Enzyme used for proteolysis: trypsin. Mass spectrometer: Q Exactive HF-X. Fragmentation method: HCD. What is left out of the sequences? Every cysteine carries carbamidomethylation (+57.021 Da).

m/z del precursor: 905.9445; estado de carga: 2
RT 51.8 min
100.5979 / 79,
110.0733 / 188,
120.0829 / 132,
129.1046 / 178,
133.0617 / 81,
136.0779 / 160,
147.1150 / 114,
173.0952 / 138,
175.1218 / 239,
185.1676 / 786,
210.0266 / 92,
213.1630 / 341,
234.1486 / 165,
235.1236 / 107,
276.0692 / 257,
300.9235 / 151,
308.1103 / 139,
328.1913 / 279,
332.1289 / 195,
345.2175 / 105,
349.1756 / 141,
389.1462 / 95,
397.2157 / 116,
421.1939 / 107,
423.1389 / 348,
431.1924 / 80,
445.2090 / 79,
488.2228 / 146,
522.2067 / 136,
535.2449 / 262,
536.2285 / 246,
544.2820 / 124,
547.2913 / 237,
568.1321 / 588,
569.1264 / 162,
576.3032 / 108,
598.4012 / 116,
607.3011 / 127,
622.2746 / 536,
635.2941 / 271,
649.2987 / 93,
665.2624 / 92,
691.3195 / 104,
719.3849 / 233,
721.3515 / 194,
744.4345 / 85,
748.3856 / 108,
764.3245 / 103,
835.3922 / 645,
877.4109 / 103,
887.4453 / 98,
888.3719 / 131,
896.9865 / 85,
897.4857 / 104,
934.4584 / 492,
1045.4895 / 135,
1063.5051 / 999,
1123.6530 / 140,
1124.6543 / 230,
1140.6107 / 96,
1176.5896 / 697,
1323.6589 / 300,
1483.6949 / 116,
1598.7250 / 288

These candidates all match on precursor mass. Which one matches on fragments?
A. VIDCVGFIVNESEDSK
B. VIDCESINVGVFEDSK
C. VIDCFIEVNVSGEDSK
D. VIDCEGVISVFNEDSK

(C)

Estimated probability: 0.99
Peak annotations:
imm(F) 120.08
y1-H2O 129.10
y1 147.12
a2 185.17
b2 213.16
y2 234.15
internal-DC 276.07
internal-CF 308.11
b3 328.19
y3 349.18
internal-CFI 421.19
internal-DCF 423.14
b4 488.22
y5 535.24
internal-IDCF 536.23
a5 607.30
y6 622.27
b5 635.29
y7 721.35
b6 748.39
y8 835.39
y9 934.46
y10-H2O 1045.49
y10 1063.51
y11 1176.59
y12 1323.66
y13 1483.69
y14 1598.73